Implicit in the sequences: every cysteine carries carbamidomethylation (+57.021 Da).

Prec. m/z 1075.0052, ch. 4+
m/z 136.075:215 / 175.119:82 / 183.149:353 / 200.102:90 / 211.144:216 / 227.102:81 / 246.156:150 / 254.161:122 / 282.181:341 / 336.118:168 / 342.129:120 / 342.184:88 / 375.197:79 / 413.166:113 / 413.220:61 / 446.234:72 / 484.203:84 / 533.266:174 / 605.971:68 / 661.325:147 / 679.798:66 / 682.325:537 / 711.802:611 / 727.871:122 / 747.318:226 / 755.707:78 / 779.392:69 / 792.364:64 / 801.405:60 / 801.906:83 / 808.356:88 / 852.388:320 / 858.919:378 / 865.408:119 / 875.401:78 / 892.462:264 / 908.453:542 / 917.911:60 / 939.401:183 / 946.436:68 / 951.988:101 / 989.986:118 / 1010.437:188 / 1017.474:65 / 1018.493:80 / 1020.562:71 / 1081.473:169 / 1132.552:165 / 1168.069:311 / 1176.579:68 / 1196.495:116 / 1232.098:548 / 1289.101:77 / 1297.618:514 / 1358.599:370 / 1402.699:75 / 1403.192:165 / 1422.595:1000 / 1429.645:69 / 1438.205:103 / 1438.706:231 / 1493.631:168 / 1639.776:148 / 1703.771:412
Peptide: RPQGQDPIKYGDVFDVYGDLAQMPIAPEDAAM[+15.9949]MQSAEAR [0.55]; RPQGQDPIKYGDVFDVYGDLAQMPIAPEDAAMM[+15.9949]QSAEAR [0.40]
Protein: Seed maturation protein PM24 (PM24, Q9SEL0)
Residues: 8-46
Taxon: Glycine max
Measured neutral mass: 4295.992 Da
Peak annotations for the first candidate:
m/z 136.075:215 = Y immonium / 175.119:82 = y1 / 183.149:353 = int. PI-28 / 200.102:90 = int. AQ / 211.144:216 = int. PI / 227.102:81 = int. PE / 246.156:150 = y2 / 254.161:122 = b2 / 282.181:341 = int. PIA / 336.118:168 = int. YGD / 342.129:120 = int. PED / 342.184:88 = int. MPI / 375.197:79 = y3 / 413.166:113 = int. APED / 413.220:61 = int. MPIA / 446.234:72 = y4 / 484.203:84 = int. PEDAA / 533.266:174 = y5 / 605.971:68 = b16^3 / 661.325:147 = y6 / 679.798:66 = y13-64^2 / 682.325:537 = b6 / 711.802:611 = y13^2 / 727.871:122 = b13^2 / 747.318:226 = y14^2 / 755.707:78 = ? / 779.392:69 = ? / 792.364:64 = y7 / 801.405:60 = b14^2 / 801.906:83 = b14^2 iso1 / 808.356:88 = ? / 852.388:320 = y16^2 / 858.919:378 = b15^2 / 865.408:119 = b23^3 / 875.401:78 = y8-64 / 892.462:264 = b8 / 908.453:542 = b16^2 / 917.911:60 = y17^2 / 939.401:183 = y8 / 946.436:68 = y9-64 / 951.988:101 = ? / 989.986:118 = b17^2 / 1010.437:188 = y9 / 1017.474:65 = y10-64 / 1018.493:80 = b18^2 / 1020.562:71 = b9 / 1081.473:169 = y10 / 1132.552:165 = b20^2 / 1168.069:311 = b21^2 / 1176.579:68 = ? / 1196.495:116 = y11 / 1232.098:548 = b22^2 / 1289.101:77 = b23-17^2 / 1297.618:514 = b23^2 / 1358.599:370 = y13-64 / 1402.699:75 = b25^2 / 1403.192:165 = b25^2 iso1 / 1422.595:1000 = y13 / 1429.645:69 = ? / 1438.205:103 = b26^2 / 1438.706:231 = b26^2 iso1 / 1493.631:168 = y14 / 1639.776:148 = y16-64 / 1703.771:412 = y16

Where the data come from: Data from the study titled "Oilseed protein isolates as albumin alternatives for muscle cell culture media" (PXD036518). The sample: organism: Glycine max; material: soybean protein isolate; extract: alkaline extraction, acid precipitation, soluble at pH 7.2, ultrafiltration 3 kDa. The enzyme used for digestion was trypsin. Which instrument and fragmentation? Orbitrap Exploris 480 and HCD.